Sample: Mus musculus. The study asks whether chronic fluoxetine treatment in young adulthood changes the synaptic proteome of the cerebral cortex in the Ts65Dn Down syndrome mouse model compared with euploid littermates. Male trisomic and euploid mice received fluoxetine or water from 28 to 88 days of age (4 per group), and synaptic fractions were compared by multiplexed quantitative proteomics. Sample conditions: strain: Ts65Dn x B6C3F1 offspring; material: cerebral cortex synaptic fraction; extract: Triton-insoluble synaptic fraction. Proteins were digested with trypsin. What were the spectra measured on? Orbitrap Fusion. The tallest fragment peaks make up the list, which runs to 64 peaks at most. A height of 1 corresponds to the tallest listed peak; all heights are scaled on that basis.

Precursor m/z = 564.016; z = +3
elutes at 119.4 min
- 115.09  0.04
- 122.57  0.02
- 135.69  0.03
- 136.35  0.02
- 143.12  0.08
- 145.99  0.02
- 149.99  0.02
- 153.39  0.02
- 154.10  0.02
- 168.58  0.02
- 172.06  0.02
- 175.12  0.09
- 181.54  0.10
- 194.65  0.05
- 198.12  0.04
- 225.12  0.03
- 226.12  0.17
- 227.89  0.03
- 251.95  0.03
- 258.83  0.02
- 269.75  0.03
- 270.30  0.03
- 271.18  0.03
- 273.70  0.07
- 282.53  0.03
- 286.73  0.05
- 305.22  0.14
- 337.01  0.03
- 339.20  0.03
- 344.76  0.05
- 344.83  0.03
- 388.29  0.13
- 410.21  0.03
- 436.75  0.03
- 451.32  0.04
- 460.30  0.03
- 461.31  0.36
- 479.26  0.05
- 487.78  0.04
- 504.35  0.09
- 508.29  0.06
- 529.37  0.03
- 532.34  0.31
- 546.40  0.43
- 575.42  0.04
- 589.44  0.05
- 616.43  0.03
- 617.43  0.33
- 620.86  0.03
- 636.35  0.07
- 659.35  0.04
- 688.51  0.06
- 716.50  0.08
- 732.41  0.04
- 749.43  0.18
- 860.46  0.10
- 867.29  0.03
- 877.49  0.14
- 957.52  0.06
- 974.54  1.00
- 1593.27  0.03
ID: IK[+304.2071]AVPQLQGYLR
ID confidence: high
PTMs: a TMTpro tag on K2 | Matched intensity: 64% | Backbone bonds with an ion: 8 of 11 | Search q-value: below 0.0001 | Precursor neutral mass: 1689.026 Da | Order not fixed by the main ion series: I1-K2, G9-L11
Fragment assignments: 974.54 -> y8+; 546.40 -> b2+; 617.43 -> b3+; 749.43 -> y6+; 226.12 -> int(PQ); 877.49 -> y7+; 305.22 -> intact tag; 860.46 -> y7-NH3+; 504.35 -> int(K[+304.2071]A); 175.12 -> y1+; 716.50 -> b4+; 273.70 -> b2++; 636.35 -> y5+; 957.52 -> y8-NH3+; 508.29 -> y4+; 688.51 -> a4+; 479.26 -> y8-NH3++; 589.44 -> a3+; 732.41 -> y6-NH3+; 198.12 -> int(PQ-CO); 487.78 -> y8++; 339.20 -> int(PQL); 529.37 -> b2-NH3+; 271.18 -> y2-NH3+